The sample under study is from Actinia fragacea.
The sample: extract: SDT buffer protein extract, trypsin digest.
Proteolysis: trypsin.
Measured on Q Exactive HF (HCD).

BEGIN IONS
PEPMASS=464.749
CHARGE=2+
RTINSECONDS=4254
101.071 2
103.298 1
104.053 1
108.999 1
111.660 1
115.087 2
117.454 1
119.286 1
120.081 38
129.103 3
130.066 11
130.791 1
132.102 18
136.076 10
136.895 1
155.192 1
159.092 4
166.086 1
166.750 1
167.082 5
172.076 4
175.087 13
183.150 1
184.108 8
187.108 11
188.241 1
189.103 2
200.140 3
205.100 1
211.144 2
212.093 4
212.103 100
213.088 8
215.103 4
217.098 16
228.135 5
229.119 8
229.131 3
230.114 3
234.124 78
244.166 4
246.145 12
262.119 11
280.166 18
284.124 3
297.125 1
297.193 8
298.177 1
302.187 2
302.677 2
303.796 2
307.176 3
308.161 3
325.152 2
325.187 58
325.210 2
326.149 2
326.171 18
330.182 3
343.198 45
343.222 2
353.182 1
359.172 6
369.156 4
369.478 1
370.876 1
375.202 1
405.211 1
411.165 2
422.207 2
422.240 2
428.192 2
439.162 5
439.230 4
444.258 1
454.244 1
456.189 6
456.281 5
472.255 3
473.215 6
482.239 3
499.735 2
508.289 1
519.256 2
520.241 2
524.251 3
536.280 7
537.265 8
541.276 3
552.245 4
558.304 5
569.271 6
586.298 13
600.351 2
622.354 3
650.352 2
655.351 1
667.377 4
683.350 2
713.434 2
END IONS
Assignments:
132.10	y(1) +L
246.15	y(2) +N
343.20	y(3) +P
456.28	y(4) +L
667.38	y(6) +PN
262.12	b(2) +NF
359.17	b(3) +P
473.22	b(4) +N
586.30	b(5) +L
683.35	b(6) +P
228.14	y(2)-H2O
229.12	y(2)-NH3
325.19	y(3)-H2O
326.17	y(3)-NH3
650.35	y(6)-NH3
456.19	b(4)-NH3
569.27	b(5)-NH3
234.12	a(2)
558.30	a(5)
422.24	int(PNLP)
439.23	int(NLPN)
472.26	int(FPNL)
536.28	int(PNLPN)
120.08	F immonium
Match: NFPNLPNL (0.99)
Mods: none; Monoisotopic mass: 927.4814 Da; Bond coverage: 6 of 7; Precursor neutral mass: 927.483 Da; Peptide ends: one end was not made by the enzyme; Order taken from the database: N1-F2